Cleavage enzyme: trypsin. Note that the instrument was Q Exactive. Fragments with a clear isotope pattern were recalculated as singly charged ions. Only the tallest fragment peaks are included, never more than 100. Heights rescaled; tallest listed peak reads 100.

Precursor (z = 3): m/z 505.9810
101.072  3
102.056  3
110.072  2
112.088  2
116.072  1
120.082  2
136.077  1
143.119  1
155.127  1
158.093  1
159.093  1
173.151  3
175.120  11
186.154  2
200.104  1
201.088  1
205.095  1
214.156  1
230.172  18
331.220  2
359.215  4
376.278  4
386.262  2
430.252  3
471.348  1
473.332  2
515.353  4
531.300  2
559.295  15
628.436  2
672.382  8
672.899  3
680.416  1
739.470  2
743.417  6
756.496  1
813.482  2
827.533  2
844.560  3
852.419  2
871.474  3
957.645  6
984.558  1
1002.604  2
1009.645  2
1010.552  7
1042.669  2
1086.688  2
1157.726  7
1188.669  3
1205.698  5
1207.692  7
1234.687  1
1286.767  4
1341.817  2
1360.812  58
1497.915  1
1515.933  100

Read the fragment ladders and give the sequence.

Converting the precursor at m/z 505.9810 (3+) to neutral mass gives 1514.921 Da.

Start at 19.018 (water plus a proton) and follow the y series from the C-terminus:
y1 175.120: +156.102 = R
y? 844.560: +669.440 = a gap (residues unknown)
y? 957.645: +113.085 = L/I
y? 1086.688: +129.043 = E
y? 1157.726: +71.038 = A
MH+ - last y ion: 358.20 = E with the terminal +229.16

For the b series, read from the N-terminus and start from a proton (1.007):
b1 359.215: +358.208 = E with the terminal +229.16
b2 430.252: +71.037 = A
b3 559.295: +129.043 = E
b4 672.382: +113.087 = L/I
b5 743.417: +71.035 = A
b6 871.474: +128.057 = Q
b7 984.558: +113.084 = L/I
b8 1341.817: +357.259 = K(+229.16)
Spacing between the final b ion and MH+ minus water: 156.10 = R

So the match is (+229.16)-EAEIAQLK(+229.16)R, and its mass works out to 1514.919 Da. The steps do not tell L from I, so the letters chosen there are not shown by the ladders.

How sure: 99%
Annotated peaks: {"imm. Q": 101.072, "imm. E": 102.056, "imm. R-NH3": 112.088, "y(1)-NH3": 158.093, "y(1)": 175.120, "whole tag": 230.172, "a(1)": 331.220, "b(1)": 359.215, "b(2)": 430.252, "y(2)-NH3": 515.353, "a(3)": 531.300, "b(3)": 559.295, "y(3)-NH3": 628.436, "b(4)": 672.382, "b(5)": 743.417, "y(4)-NH3": 756.496, "y(5)-NH3": 827.533, "y(5)": 844.560, "b(6)": 871.474, "y(6)": 957.645, "b(7)": 984.558, "y(7)": 1086.688, "y(8)": 1157.726, "b(8)": 1341.817, "precursor": 1515.933}